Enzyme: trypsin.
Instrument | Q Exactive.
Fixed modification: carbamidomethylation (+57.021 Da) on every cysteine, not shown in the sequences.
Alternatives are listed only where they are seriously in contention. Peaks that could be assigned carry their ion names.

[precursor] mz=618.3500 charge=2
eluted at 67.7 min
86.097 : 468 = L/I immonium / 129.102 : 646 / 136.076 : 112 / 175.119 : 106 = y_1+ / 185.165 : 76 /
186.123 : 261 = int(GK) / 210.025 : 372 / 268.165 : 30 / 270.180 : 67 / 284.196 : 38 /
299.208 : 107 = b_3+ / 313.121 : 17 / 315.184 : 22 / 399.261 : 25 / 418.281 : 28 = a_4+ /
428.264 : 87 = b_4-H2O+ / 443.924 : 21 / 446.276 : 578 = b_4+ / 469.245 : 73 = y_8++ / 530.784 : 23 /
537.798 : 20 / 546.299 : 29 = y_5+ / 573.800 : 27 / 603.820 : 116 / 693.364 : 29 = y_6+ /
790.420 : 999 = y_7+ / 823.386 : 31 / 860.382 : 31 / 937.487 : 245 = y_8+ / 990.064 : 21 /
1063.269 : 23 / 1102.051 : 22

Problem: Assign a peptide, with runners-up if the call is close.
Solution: IGKFPFVANSR (prob. 0.99)